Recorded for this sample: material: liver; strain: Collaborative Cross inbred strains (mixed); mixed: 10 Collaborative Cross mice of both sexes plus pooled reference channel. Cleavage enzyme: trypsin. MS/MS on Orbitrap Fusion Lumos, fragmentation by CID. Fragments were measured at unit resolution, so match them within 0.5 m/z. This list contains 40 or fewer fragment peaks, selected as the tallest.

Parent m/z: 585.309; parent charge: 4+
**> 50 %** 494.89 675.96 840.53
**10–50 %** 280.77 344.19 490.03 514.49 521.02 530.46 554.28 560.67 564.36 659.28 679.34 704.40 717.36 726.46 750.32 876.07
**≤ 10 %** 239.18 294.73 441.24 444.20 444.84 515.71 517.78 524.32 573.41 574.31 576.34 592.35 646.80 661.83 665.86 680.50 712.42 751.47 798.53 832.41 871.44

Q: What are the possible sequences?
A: [TMT6plex]-NPFAPDRPPETHADYLLR
Probability correct: 99%

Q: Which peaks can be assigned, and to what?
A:
y4	564.36
y5 +D	679.34
y6 +A	750.32
y7^2+ +H	444.20
y8^2+ +T	494.89
y12^3+	490.03
y14^2+ +PD	840.53
y14^3+	560.67
y15^2+ +A	876.07
b1 +[TMT6plex]-N	344.19
b2 +P	441.24
b4 +FA	659.28
b6 +PD	871.44
b7^2+ +R	514.49
b10^2+ +PPE	675.96
b11^2+ +T	726.46
b12^3+ +H	530.46
b15^3+ +ADY	646.80
b11-18^2+	717.36
y5 M+1	680.50
y6 M+1	751.47

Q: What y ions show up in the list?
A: y4, y5, y6, y7, y8, y12, y14 and y15.

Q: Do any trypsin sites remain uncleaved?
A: No site was missed.

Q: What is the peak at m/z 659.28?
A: m/z 659.28: b4, the first 4 residues (NPFA), charge 1+.

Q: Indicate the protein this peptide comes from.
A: E3 ubiquitin-protein ligase XIAP (Xiap, Q60989), residues 125 to 142.